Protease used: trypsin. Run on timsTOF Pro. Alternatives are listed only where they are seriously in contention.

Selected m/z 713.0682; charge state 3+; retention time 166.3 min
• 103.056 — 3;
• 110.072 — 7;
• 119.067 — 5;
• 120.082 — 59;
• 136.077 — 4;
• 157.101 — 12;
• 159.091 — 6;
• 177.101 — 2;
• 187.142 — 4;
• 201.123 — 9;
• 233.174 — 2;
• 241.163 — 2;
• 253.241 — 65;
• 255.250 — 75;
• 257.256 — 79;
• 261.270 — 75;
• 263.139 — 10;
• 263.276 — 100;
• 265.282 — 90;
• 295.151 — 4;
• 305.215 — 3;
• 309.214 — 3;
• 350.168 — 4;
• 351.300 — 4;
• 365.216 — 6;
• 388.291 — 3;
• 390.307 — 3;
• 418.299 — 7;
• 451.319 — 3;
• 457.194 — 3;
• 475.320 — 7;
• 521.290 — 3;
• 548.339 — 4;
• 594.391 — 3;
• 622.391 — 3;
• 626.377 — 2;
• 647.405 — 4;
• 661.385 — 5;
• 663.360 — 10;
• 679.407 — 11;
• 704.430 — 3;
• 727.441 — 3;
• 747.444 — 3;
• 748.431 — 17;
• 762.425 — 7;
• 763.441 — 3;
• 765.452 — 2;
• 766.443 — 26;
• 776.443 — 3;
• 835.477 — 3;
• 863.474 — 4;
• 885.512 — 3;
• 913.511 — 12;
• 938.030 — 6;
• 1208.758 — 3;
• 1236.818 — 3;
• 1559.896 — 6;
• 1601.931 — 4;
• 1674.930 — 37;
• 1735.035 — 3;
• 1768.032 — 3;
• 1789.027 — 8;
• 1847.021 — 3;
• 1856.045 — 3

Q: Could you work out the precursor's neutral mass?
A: With 1.00728 as the proton mass, (m/z − 1.00728) × 3 = 2136.183 Da.

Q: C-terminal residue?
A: F, that is, phenylalanine.

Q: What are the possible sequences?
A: (tmtpro)-LGFGSFVDK(tmtpro)DISPF [confident]

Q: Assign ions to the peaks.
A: 120.082 imm(F) | 263.139 y2 | 305.215 intact tag | 350.168 y3 | 390.307 a1 | 418.299 b1 | 475.320 b2 | 594.391 a3 | 622.391 b3 | 647.405 int(VDK(tmtpro)) | 663.360 int(DK(tmtpro)D) | 679.407 b4 | 748.431 b5-H2O | 766.443 b5 | 776.443 int(DK(tmtpro)DI) | 885.512 b11-H2O++ | 913.511 b6 | 938.030 b12++ | 1559.896 b9 | 1674.930 b10

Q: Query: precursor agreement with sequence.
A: Theory gives m/z 713.0657; the error is then +3.5 ppm.

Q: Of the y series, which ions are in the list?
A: y2 and y3.

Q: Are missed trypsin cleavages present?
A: Missed cleavage count: 1; located after K9.